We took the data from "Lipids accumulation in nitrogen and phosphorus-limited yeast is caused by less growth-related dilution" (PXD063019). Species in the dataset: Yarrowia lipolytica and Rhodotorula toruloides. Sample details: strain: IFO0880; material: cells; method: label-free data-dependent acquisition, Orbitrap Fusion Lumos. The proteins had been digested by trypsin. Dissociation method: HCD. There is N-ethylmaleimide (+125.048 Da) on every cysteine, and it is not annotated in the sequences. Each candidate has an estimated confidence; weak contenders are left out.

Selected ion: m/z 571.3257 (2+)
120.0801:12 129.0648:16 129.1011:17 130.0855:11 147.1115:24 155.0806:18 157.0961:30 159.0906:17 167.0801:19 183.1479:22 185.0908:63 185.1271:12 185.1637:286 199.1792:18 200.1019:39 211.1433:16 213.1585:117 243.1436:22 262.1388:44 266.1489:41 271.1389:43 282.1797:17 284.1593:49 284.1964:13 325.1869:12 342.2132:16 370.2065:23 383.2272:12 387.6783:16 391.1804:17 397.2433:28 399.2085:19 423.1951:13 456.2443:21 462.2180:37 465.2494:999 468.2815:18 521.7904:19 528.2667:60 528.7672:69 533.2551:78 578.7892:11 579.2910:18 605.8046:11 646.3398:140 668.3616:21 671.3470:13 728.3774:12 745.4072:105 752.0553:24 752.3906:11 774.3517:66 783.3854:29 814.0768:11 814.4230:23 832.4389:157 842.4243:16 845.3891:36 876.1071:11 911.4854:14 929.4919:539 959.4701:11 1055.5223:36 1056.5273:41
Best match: VLPSVLAAEDK 99%
Modified residues: none; Precursor mass error: -1.9 ppm; Share of listed intensity explained: 79%; Bonds covered: 10 of 10; Precursor neutral mass: 1140.637 Da; Cleavage: one end was not made by the enzyme; Order not fixed by the main ion series: none
Marked peaks:
120.0801 12 none
129.0648 16 none
129.1011 17 y1-H2O
130.0855 11 y1-NH3
147.1115 24 y1
155.0806 18 none
157.0961 30 int(PS-CO)
159.0906 17 none
167.0801 19 int(PS-H2O)
183.1479 22 int(LP-CO)
185.0908 63 int(PS)
185.1271 12 int(LA)
185.1637 286 a2
199.1792 18 none
200.1019 39 none
211.1433 16 int(LP)
213.1585 117 b2
243.1436 22 none
262.1388 44 y2
266.1489 41 int(PSV-H2O)
271.1389 43 none
282.1797 17 none
284.1593 49 int(PSV)
284.1964 13 int(VLA)
325.1869 12 none
342.2132 16 none
370.2065 23 none
383.2272 12 none
387.6783 16 none
391.1804 17 y3
397.2433 28 b4
399.2085 19 none
423.1951 13 none
456.2443 21 y9-H2O++
462.2180 37 y4
465.2494 999 y9++
468.2815 18 int(PSVLA)
521.7904 19 y10++
528.2667 60 none
528.7672 69 none
533.2551 78 y5
578.7892 11 none
579.2910 18 none
605.8046 11 none
646.3398 140 y6
668.3616 21 none
671.3470 13 none
728.3774 12 y7-NH3
745.4072 105 y7
752.0553 24 none
752.3906 11 none
774.3517 66 none
783.3854 29 none
814.0768 11 none
814.4230 23 y8-H2O
832.4389 157 y8
842.4243 16 none
845.3891 36 none
876.1071 11 none
911.4854 14 y9-H2O
929.4919 539 y9
959.4701 11 none
1055.5223 36 none
1056.5273 41 none